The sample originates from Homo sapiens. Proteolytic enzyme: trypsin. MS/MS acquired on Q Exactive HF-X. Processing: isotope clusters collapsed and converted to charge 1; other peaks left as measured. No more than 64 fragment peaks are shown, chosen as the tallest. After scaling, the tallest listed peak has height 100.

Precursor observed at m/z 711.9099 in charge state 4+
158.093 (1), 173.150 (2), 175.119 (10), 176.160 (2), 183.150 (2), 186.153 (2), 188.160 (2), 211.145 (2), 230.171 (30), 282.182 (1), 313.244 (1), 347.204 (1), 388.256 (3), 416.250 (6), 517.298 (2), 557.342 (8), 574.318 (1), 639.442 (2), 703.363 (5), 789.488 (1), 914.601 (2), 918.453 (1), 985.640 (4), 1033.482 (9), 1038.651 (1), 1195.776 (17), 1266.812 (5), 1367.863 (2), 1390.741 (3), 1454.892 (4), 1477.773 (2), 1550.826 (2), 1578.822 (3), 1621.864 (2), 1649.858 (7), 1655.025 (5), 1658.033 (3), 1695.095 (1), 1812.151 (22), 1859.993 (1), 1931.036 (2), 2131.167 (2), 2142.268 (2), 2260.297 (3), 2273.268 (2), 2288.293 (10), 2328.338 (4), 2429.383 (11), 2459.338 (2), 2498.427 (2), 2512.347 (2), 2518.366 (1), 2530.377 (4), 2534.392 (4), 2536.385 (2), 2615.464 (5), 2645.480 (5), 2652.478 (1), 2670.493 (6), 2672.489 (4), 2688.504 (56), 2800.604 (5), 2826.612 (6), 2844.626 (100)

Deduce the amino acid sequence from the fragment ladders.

With a charge of 4+, the precursor at m/z 711.9099 amounts to 2843.610 Da as a neutral molecule.

y series, reading in from the C-terminus, initial value water plus a proton (19.018):
y1 175.119: +156.101 = R
y3 347.204: +172.085 = maybe A + T; order not shown
y5 557.342: +210.138 = maybe L/I + P; order not shown
y6 914.601: +357.259 = K(+229.16)
y7 985.640: +71.039 = A
y9 1195.776: +210.136 = maybe L/I + P; order not shown
y10 1266.812: +71.036 = A
y11 1367.863: +101.051 = T
y12 1454.892: +87.029 = S
y13 1812.151: +357.259 = K(+229.16)
y ion 2142.268: +330.117 = an unassigned stretch
y ion 2328.338: +186.070 = maybe W, or A + D, or E + G; order not shown
y ion 2429.383: +101.045 = T
Interval from the last y ion to the full peptide (MH+): 415.23 = W with the terminal +229.16

Stepping through the b ions from the N-terminus, beginning from a proton (1.007):
b1 416.250: +415.243 = W with the terminal +229.16
b2 517.298: +101.048 = T
b3 574.318: +57.020 = G
b4 703.363: +129.045 = E
b6 918.453: +215.090 = maybe N + T, or Q + S; order not shown
b7 1033.482: +115.029 = D
b8 1390.741: +357.259 = K(+229.16)
b9 1477.773: +87.032 = S
b10 1578.822: +101.049 = T
b11 1649.858: +71.036 = A
b13 1859.993: +210.135 = maybe L/I + P; order not shown
b14 1931.036: +71.043 = A
b15 2288.293: +357.257 = K(+229.16)
b17 2498.427: +210.134 = maybe L/I + P; order not shown
b19 2670.493: +172.066 = maybe A + T, or D + G; order not shown
Step from the final b ion to the whole peptide (MH+ - H2O): 156.11 = R

Reading, N- to C-terminus: (+229.16)-WTGE[gap 215.090]DK(+229.16)STA[gap 210.135]AK(+229.16)[gap 210.134][gap 172.066]R (unresolved stretches are given as masses).

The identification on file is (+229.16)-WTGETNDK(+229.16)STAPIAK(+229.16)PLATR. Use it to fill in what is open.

215.090: TN, 215.091 by calculation
210.135: PI, 210.137 by calculation
210.134: PL, 210.137 by calculation
172.066: AT, 172.085 by calculation
Whole peptide: calculated 2843.611 Da, measured 2843.610.

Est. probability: 0.99
Ions assigned:
y1-NH3 158.09
y1 175.12
tag ion 230.17
internal-API 282.18
y3 347.20
a1 388.26
b1 416.25
b2 517.30
y5 557.34
b3 574.32
internal-PIAK(+229.16) 639.44
b4 703.36
y6 914.60
b6 918.45
y7 985.64
b7 1033.48
y9 1195.78
y10 1266.81
y11 1367.86
b8 1390.74
y12 1454.89
b9 1477.77
a10 1550.83
b10 1578.82
a11 1621.86
b11 1649.86
y13 1812.15
b13 1859.99
b14 1931.04
y16 2142.27
a15 2260.30
b15 2288.29
y18 2328.34
y19 2429.38
b17 2498.43
b19 2670.49
parent 2844.63